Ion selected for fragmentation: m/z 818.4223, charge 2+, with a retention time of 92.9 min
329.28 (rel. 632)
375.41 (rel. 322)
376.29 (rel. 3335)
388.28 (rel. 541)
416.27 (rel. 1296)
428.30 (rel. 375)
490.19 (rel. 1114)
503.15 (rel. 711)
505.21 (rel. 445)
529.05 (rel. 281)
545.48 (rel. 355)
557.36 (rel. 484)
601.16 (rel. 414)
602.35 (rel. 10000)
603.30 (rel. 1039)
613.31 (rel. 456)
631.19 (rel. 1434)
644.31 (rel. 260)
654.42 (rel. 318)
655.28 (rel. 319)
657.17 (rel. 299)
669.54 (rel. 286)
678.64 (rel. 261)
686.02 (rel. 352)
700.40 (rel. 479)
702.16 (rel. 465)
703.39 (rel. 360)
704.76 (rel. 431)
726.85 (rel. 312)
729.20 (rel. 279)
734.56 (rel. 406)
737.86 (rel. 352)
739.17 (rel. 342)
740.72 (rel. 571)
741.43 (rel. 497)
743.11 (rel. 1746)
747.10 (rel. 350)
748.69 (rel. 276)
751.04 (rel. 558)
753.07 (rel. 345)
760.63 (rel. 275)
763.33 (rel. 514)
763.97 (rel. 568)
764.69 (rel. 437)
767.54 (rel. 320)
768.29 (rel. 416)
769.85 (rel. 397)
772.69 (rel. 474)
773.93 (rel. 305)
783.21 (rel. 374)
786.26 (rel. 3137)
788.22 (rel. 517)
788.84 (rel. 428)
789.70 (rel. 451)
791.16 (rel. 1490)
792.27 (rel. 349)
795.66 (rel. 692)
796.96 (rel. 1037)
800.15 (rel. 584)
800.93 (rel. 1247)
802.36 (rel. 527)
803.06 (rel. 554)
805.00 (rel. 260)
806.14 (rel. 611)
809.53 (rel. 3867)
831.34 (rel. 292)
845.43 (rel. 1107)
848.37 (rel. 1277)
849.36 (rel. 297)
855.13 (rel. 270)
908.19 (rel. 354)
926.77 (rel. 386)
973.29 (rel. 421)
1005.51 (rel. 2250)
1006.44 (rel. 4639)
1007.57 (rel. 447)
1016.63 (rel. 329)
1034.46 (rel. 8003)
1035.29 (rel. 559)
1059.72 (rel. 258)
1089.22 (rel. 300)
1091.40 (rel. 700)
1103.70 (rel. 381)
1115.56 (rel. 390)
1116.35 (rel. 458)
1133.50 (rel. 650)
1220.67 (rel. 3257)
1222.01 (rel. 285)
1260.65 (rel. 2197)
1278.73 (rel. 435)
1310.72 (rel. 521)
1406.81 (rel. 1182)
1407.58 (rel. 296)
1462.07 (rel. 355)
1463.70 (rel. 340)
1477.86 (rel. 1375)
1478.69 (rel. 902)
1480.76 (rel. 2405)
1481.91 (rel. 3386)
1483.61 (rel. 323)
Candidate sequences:
1) [+229.1629]-WSQC[+57.0215]GWPEK[+229.1629] - 99%
Formula: C69[13C]8H112N16[15N]2O19S
Theoretical neutral mass: 1634.8281 Da
Precursor mass error: +1.2 ppm
Share of listed intensity explained: 50%
Bonds covered: 8 of 8
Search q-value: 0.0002
Residues whose order the peaks leave open: none
Peak assignments: 376.29 is y1; 388.28 is a1; 416.27 is b1; 505.21 is y2; 602.35 is y3; 613.31 is b3-H2O; 631.19 is b3; 763.33 is a4; 809.53 is precursor-H2O 2+; 831.34 is b5-NH3; 845.43 is y5; 848.37 is b5; 849.36 is b5 iso1; 1005.51 is y6; 1006.44 is a6; 1034.46 is b6; 1035.29 is b6 iso1; 1115.56 is y7-H2O; 1133.50 is y7; 1220.67 is y8; 1260.65 is b8

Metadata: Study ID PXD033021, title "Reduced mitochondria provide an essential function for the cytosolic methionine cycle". The sample was sourced from Paratrimastix pyriformis. Conditions of this sample: material: cells; tmt channels: differential centrifugation subcellular fractions (LOPIT). Peptides were produced with trypsin as the protease. Acquired on Orbitrap Fusion with CID. Fragment tolerance: 0.5 m/z.